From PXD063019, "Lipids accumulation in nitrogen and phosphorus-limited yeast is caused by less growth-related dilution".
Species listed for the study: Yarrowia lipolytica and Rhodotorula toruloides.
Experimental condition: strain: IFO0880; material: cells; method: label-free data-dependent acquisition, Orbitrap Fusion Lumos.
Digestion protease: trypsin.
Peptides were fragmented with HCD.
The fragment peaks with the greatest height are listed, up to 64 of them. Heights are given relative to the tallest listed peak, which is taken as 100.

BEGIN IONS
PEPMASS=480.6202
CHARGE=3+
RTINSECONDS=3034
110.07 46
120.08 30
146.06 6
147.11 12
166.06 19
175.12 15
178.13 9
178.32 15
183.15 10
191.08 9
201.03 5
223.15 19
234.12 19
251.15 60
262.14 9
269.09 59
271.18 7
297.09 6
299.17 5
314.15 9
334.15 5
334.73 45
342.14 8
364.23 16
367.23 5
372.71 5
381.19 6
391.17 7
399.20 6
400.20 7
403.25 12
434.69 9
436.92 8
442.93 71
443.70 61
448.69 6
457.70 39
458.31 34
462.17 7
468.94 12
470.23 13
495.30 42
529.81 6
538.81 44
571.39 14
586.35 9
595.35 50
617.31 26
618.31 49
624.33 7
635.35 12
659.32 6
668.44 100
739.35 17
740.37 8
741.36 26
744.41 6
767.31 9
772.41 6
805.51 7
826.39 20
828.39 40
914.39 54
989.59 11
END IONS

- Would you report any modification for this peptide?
  No, none to report.

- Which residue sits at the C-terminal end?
  Residue: arginine (R).

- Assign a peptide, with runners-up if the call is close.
  LHLSPSHPIGILR
Certainty: near certain
Runners-up: none found

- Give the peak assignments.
  175.12  y(1)+
458.31  y(4)+
571.39  y(5)+
668.44  y(6)+
334.73  y(6)++
805.51  y(7)+
403.25  y(7)++
989.59  y(9)+
495.30  y(9)++
538.81  y(10)++
595.35  y(11)++
442.93  y(12)+++
251.15  b(2)+
364.23  b(3)+
635.35  b(6)+
772.41  b(7)+
271.18  y(2)-NH3+
529.81  y(10)-H2O++
586.35  y(11)-H2O++
223.15  a(2)+
110.07  immonium H